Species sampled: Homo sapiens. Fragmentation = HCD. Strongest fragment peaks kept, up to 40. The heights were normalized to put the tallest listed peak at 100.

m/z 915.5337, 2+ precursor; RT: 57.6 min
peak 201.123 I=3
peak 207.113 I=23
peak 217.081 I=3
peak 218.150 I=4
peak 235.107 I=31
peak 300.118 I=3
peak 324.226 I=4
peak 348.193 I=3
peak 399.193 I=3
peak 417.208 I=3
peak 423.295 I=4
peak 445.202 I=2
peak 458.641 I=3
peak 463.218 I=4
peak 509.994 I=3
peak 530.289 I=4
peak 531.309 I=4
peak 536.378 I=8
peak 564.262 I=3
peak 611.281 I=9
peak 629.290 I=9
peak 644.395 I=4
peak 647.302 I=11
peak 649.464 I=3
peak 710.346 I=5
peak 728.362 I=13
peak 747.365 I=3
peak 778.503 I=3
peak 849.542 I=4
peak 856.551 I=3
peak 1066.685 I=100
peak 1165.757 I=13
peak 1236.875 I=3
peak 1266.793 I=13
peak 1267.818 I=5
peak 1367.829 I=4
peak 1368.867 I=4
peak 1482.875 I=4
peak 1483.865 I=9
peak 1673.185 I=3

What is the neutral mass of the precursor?
It comes to 1829.053 Da, via (m/z − 1.00728) × 2.

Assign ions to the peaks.
218.150: y2 +AK, 531.309: y5 +IEA, 644.395: y6 +L, 856.551: y8 +LV, 1066.685: y10 +PL, 1165.757: y11 +V, 1266.793: y12 +T, 1367.829: y13 +T, 1482.875: y14 +D, 235.107: b2 +SF, 348.193: b3 +L, 463.218: b4 +D, 564.262: b5 +T, 201.123: y2-NH3, 445.202: b4-H2O, 647.302: b6-H2O, 207.113: a2, 217.081: int. DT, 324.226: int. PLL, 423.295: int. VPLL, 536.378: int. PLLVL, 649.464: int. PLLVLI

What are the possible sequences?
SFLDTTVPLLVLIEAAK (confidence 0.99)

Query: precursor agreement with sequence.
Taking 915.5348 as the calculated m/z, the error equals -1.2 ppm.

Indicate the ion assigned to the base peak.
For m/z 1066.685, the assignment is y10: the last 10 residues (PLLVLIEAAK), charge 1+.

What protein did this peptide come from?
Catenin alpha-3 (CTNNA3, Q9UI47), residues 388 to 404.